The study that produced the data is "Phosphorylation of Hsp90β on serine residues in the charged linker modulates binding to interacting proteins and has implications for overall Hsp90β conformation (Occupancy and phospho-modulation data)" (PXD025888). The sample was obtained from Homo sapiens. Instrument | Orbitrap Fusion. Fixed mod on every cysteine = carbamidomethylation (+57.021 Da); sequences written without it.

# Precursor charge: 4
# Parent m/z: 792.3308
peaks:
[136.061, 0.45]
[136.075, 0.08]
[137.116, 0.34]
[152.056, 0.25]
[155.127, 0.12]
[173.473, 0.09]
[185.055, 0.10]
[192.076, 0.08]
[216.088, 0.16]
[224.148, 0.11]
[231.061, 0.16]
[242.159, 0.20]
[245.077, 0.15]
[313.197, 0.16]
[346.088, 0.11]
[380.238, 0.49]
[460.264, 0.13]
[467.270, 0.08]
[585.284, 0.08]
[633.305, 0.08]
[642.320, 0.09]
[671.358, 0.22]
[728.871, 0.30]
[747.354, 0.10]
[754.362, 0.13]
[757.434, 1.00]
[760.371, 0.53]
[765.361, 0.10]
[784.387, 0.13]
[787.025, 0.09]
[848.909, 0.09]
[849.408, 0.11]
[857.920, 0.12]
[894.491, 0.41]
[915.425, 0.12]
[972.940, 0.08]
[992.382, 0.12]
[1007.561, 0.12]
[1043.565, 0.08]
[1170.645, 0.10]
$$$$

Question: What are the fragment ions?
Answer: 155.127 is y1 +K[Label:13C(6)15N(2)], 242.159 is y2 +S, 313.197 is y3 +A, 460.264 is y4 +F, 757.434 is y7 +PSL, 894.491 is y8 +H, 1170.645 is y10 +YL, 671.358 is y12^2+ +GN, 728.871 is y13^2+ +D, 857.920 is y15^2+ +EE, 915.425 is y16^2+ +D, 972.940 is y17^2+ +D, 224.148 is b2 +K[Label:13C(6)15N(2)]S, 380.238 is b4 +GV, 467.270 is b5 +S, 992.382 is b9, 137.116 is y1-18, 784.387 is y14-18^2+, 848.909 is y15-18^2+, 849.408 is y15-17^2+, 765.361 is b8-98, 231.061 is internal-DD, 245.077 is internal-ED, 346.088 is internal-DDD, 136.075 is imm(Y)

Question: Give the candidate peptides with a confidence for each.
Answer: K[Label:13C(6)15N(2)]SGVSS[Phospho]DNEDDDDEEDGNYLHPSLFASK[Label:13C(6)15N(2)] [85%]; alternatively K[Label:13C(6)15N(2)]SGVS[Phospho]SDNEDDDDEEDGNYLHPSLFASK[Label:13C(6)15N(2)] [10%]
Localization is not certain.